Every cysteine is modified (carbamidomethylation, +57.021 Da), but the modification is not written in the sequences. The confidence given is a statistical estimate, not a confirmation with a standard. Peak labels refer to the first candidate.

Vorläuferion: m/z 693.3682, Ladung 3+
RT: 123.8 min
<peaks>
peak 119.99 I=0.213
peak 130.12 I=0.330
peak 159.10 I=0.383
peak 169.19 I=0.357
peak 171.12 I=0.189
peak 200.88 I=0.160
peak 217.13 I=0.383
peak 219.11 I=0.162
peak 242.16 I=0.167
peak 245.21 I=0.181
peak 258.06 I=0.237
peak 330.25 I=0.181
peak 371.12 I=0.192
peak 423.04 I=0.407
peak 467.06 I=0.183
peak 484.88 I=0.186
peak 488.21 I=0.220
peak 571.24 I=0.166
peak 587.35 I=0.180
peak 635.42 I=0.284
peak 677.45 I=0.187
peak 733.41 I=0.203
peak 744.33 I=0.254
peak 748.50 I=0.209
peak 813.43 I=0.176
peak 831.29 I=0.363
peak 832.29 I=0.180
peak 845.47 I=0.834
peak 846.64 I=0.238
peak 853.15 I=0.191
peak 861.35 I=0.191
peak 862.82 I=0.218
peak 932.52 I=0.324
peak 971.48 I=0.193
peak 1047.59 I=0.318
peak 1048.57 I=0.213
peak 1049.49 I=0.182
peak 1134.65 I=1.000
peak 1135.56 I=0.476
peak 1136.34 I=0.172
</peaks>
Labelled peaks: y4 at 488.21 | y5 +F at 635.42 | y6 +L at 748.50 | y7 +P at 845.47 | y8 +S at 932.52 | y8++ at 467.06 | y9 +D at 1047.59 | y10 +S at 1134.65 | y15++ at 853.15 | b2 +IM at 245.21 | b7 at 831.29 | y1-NH3 at 130.12 | y2-H2O at 242.16 | b7-H2O at 813.43 | a2 at 217.13 | imm F at 119.99 | imm W at 159.10 | b7 M+1 at 832.29 | y7 M+1 at 846.64 | y9 M+1 at 1048.57 | y10 M+1 at 1135.56
Peptide call: IMESLAWLSDSPLFDLIK, high, 99%
PTMs: none; Backbone bonds with an ion: 10 of 17; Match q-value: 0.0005; Organism: Homo sapiens

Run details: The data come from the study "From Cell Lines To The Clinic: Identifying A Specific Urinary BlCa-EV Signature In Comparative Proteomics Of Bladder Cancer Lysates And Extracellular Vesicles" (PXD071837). Material from Homo sapiens was analysed. Cleavage enzyme: trypsin. Precursors were fragmented using HCD; instrument: Orbitrap Eclipse. Fragments were measured at unit resolution, so match them within 0.5 m/z.